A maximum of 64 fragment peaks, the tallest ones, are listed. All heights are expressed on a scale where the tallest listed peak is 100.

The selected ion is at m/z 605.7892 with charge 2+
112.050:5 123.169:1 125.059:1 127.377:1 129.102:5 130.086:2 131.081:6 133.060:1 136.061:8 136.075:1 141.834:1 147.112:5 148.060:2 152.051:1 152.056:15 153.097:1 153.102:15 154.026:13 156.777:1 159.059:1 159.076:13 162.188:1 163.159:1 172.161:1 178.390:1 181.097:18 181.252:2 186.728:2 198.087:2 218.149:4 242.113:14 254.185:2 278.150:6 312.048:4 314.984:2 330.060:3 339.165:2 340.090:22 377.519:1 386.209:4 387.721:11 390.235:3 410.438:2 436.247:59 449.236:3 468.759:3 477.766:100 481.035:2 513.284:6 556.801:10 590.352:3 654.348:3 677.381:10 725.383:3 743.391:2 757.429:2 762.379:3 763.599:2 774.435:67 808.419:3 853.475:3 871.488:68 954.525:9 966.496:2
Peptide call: SAT[+79.9663]PPSSITAAK (99%)
Calculated monoisotopic mass: 1209.5642 Da | Precursor mass error: -0.3 ppm | Bond coverage: 8 of 11
Fragment annotation:
112.050 5 ?
123.169 1 ?
125.059 1 ?
127.377 1 ?
129.102 5 y1-H2O
130.086 2 y1-NH3
131.081 6 a2
133.060 1 ?
136.061 8 ?
136.075 1 ?
141.834 1 ?
147.112 5 y1
148.060 2 ?
152.051 1 ?
152.056 15 ?
153.097 1 ?
153.102 15 ?
154.026 13 ?
156.777 1 ?
159.059 1 ?
159.076 13 b2
162.188 1 ?
163.159 1 ?
172.161 1 ?
178.390 1 ?
181.097 18 ?
181.252 2 ?
186.728 2 ?
198.087 2 ?
218.149 4 y2
242.113 14 b3-H3PO4
254.185 2 ?
278.150 6 ?
312.048 4 ?
314.984 2 ?
330.060 3 ?
339.165 2 b4-H3PO4
340.090 22 b3
377.519 1 ?
386.209 4 ?
387.721 11 y8 2+
390.235 3 y4
410.438 2 ?
436.247 59 y9 2+
449.236 3 ?
468.759 3 ?
477.766 100 y10-H3PO4 2+
481.035 2 ?
513.284 6 y11-H3PO4 2+
556.801 10 parent-H3PO4 2+
590.352 3 y6
654.348 3 ?
677.381 10 y7
725.383 3 ?
743.391 2 ?
757.429 2 ?
762.379 3 ?
763.599 2 ?
774.435 67 y8
808.419 3 ?
853.475 3 y9-H2O
871.488 68 y9
954.525 9 y10-H3PO4
966.496 2 b11-H3PO4

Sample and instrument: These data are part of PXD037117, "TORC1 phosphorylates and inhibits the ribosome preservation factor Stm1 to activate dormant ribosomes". Species in the dataset: Saccharomyces cerevisiae and Homo sapiens. The sample: extract: phosphopeptides (Fe(III)-IMAC enrichment). Instrument: Orbitrap Fusion Lumos.